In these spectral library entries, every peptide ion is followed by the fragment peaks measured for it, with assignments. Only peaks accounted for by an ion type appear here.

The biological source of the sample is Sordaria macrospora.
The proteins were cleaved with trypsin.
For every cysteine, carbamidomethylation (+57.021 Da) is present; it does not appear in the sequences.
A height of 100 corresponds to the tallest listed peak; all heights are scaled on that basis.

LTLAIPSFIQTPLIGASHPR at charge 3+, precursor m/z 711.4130
157.097 1 = PS-CO internal
157.133 2 = LA-CO internal
167.081 4 = PS-H2O internal
175.117 1 = y1
183.149 4 = IP-CO internal
185.091 4 = PS internal
185.128 6 = LA internal
187.144 13 = a2
197.129 8 = b2-H2O
211.144 3 = IP internal
215.139 14 = b2
230.113 2 = QT internal
242.151 3 = IQ internal
268.165 4 = TLA-H2O internal
272.171 9 = y2
286.176 17 = TLA internal
298.211 3 = LAI internal
310.212 25 = b3-H2O
314.149 14 = PSF-H2O internal
328.223 9 = b3
332.160 20 = PSF internal
371.265 11 = a4
381.250 11 = b4-H2O
399.260 34 = b4
409.232 3 = y3
445.244 12 = IPSF internal
484.347 3 = a5
494.330 5 = b5-H2O
496.259 2 = y4
512.338 4 = b5
573.299 10 = PSFIQ internal
624.319 33 = y6
674.350 8 = PSFIQT internal
737.404 12 = y7
801.941 2 = y15-H2O++
802.433 8 = y15-NH3++
850.480 2 = y8
947.541 100 = y9
1048.593 37 = y10
1159.630 8 = y11-NH3
1176.646 45 = y11
1289.726 8 = y12
1290.741 8 = y12 M+1
1620.881 33 = y15
Assignment confidence: very strong

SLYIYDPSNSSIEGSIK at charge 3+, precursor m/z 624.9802
130.086 4 = y1-NH3
136.076 78 = Y immonium
147.113 7 = y1
157.097 2 = PS-CO internal
167.081 2 = PS-H2O internal
173.128 100 = a2
174.087 2 = SN-CO internal
185.092 7 = PS internal
201.123 34 = b2
202.082 3 = SN internal
213.087 2 = DP internal
249.159 58 = LY-CO internal
251.102 2 = YD-CO internal
260.196 3 = y2
277.154 28 = LY internal
279.096 3 = YD internal
281.124 3 = PSN-H2O internal
282.110 2 = DPS-H2O internal
299.135 6 = PSN internal
300.119 2 = DPS internal
346.173 2 = b3-H2O
347.227 2 = y3
364.187 45 = b3
386.166 3 = PSNS internal
387.185 2 = SIEG internal
392.180 7 = IYD internal
404.251 18 = y4
477.267 8 = b4
515.282 5 = y5-H2O
533.292 34 = y5
555.248 11 = YIYD internal
646.377 28 = y6
733.411 30 = y7
755.358 2 = b6
802.420 3 = y8-H2O
820.444 31 = y8
916.463 5 = y9-H2O
934.474 23 = y9
1004.485 8 = y10-NH3
1021.516 11 = y10
1100.545 4 = y11-H2O
1101.553 28 = y11-NH3
1118.560 48 = y11
1216.566 2 = y12-NH3
1217.579 3 = y12-NH3 M+1
1233.576 6 = y12
1234.579 7 = y12 M+1
Assignment confidence: very strong